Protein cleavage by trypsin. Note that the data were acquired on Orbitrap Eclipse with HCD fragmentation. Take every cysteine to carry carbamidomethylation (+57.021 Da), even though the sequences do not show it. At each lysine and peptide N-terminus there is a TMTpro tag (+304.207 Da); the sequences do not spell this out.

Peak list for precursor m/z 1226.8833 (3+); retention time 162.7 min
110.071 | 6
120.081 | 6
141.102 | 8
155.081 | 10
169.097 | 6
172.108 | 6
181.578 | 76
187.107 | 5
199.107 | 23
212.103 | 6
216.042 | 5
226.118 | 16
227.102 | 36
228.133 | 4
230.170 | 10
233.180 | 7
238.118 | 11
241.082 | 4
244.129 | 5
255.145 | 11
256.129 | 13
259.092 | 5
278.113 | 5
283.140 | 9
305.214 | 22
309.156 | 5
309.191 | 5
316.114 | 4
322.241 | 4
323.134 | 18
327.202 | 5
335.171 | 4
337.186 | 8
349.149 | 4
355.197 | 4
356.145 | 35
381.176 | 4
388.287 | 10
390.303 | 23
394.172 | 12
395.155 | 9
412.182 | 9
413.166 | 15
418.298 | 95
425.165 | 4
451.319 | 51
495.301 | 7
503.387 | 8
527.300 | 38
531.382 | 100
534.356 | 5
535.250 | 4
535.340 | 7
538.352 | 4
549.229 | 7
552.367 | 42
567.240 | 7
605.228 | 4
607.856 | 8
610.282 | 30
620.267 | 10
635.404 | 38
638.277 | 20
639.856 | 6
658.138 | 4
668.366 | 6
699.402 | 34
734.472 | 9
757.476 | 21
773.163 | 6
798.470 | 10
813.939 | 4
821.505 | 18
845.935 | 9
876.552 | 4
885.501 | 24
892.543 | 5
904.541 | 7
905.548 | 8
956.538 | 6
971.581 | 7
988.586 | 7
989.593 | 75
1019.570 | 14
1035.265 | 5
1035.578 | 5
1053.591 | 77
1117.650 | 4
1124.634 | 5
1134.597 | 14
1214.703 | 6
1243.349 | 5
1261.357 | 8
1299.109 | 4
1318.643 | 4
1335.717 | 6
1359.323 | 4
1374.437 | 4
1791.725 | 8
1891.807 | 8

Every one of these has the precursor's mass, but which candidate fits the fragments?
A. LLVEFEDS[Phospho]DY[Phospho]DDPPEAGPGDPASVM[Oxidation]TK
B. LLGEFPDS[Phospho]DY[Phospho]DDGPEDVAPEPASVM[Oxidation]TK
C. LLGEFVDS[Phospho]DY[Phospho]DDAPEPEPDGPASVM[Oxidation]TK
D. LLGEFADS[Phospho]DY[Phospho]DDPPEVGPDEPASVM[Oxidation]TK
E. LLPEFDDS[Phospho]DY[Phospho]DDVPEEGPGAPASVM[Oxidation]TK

E; LLPEFDDS[Phospho]DY[Phospho]DDVPEEGPGAPASVM[Oxidation]TK.

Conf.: 0.99
Fragment ions:
m/z 451.319: y1
m/z 552.367: y2
m/z 699.402: y3
m/z 798.470: y4
m/z 885.501: y5
m/z 956.538: y6
m/z 1053.591: y7
m/z 527.300: y7 2+
m/z 1124.634: y8
m/z 639.856: y10 2+
m/z 1335.717: y11
m/z 668.366: y11 2+
m/z 845.935: y14 2+
m/z 418.298: b1
m/z 531.382: b2
m/z 757.476: b4
m/z 904.541: b5
m/z 1019.570: b6
m/z 1134.597: b7
m/z 534.356: y2-H2O
m/z 535.340: y2-NH3
m/z 635.404: y3-CH4SO
m/z 734.472: y4-CH4SO
m/z 821.505: y5-CH4SO
m/z 892.543: y6-CH4SO
m/z 989.593: y7-CH4SO
m/z 1035.578: y7-H2O
m/z 495.301: y7-CH4SO 2+
m/z 1117.650: y9-CH4SO
m/z 1214.703: y10-CH4SO
m/z 607.856: y10-CH4SO 2+
m/z 813.939: y14-CH4SO 2+
m/z 1318.643: b9-H3PO4
m/z 1791.725: b12-H3PO4
m/z 390.303: a1
m/z 503.387: a2
m/z 876.552: a5
m/z 141.102: AP-CO internal
m/z 155.081: GP internal
m/z 169.097: AP internal
m/z 187.107: SV internal
m/z 199.107: PE-CO internal
m/z 212.103: GPG internal
m/z 226.118: PGA internal
m/z 227.102: PE internal
m/z 238.118: PAS-H2O internal
m/z 241.082: EE-H2O internal
m/z 256.129: PAS internal
m/z 259.092: EE internal
m/z 283.140: GPGA internal
m/z 316.114: EEG internal
m/z 355.197: PASV internal
m/z 356.145: PEE internal
m/z 413.166: PEEG internal
m/z 567.240: PEEGPG internal
m/z 120.081: Imm-F
m/z 216.042: Imm-Y(ph)
m/z 305.214: intact tag
m/z 905.548: b5 isotope